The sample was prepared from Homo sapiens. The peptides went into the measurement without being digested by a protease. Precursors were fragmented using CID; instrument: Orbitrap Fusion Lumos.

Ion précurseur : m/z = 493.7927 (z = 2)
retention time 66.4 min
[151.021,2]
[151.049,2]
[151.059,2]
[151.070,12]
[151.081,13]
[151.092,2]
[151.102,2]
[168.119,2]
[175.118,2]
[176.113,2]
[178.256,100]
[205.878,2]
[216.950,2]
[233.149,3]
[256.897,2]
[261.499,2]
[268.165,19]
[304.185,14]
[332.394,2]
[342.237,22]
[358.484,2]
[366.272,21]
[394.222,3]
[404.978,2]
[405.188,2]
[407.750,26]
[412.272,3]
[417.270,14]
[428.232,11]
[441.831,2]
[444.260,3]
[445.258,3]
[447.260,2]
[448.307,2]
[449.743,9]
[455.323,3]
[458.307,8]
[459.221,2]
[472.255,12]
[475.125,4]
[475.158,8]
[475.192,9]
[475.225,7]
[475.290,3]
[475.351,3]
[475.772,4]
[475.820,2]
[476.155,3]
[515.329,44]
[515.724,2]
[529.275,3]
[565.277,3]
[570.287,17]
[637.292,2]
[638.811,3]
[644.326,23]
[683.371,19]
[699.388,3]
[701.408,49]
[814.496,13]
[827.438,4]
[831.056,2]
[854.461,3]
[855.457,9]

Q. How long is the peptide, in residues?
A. 9 amino acid residues.

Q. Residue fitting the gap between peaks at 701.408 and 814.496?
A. The observed gap, 113.088, agrees with the residue mass of leucine or isoleucine (L/I), 113.084.

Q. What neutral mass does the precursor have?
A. Result 985.571 Da; calc: (m/z − 1.00728) × 2.

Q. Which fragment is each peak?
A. 175.118 [y1 +R], 458.307 [y4 +GLL], 515.329 [y5 +G], 701.408 [y6 +W], 814.496 [y7 +L], 407.750 [y7^2+], 472.255 [b4], 529.275 [b5 +G], 699.388 [b7 +GL], 268.165 [b3-H2O], 444.260 [a4]

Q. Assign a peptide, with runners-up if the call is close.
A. ATLWGGLLR
Confidence: very high

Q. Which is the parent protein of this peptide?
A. Transmembrane protein 9B (TMEM9B, Q9NQ34), residues 2 to 10.

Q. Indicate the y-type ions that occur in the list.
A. y1, y4, y5, y6 and y7.